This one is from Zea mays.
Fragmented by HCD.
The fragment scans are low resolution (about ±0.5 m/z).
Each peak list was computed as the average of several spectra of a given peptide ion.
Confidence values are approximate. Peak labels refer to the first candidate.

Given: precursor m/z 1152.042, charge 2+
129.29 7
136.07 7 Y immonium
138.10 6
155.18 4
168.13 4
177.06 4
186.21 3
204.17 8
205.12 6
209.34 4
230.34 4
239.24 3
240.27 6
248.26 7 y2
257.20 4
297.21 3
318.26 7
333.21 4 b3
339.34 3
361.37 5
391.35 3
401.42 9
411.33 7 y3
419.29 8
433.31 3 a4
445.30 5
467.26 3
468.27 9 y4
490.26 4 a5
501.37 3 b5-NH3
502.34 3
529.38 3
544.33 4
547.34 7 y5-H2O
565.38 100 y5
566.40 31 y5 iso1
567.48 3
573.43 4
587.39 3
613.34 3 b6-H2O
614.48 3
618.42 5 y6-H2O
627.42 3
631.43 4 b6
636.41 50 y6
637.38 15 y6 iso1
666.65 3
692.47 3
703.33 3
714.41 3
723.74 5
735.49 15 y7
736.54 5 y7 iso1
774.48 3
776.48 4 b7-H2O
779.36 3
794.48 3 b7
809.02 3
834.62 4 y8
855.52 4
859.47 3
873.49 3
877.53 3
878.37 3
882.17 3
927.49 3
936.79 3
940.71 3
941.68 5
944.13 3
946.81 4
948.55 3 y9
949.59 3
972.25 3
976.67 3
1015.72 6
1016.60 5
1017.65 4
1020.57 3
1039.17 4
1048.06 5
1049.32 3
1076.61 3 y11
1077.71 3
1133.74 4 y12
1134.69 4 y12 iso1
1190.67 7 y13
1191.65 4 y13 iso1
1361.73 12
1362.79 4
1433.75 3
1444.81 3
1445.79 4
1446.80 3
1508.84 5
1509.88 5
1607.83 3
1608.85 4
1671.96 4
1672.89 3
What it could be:
1. GFQQGLYM[Oxidation]GN[Deamidated]GGGANVVAPGYTK (85%)
2. GFQQGLYM[Oxidation]GNGGGAN[Deamidated]VVAPGYTK (10%)
Modified residues: oxidation on M8 and deamidation on N10; Monoisotopic mass: 2302.0688 Da; Share of listed intensity explained: 52%; Bonds covered: 14 of 22; Stretches of unproven order: G1-Q3, Q4-L6, M8-N10, G13-A14, T22-K23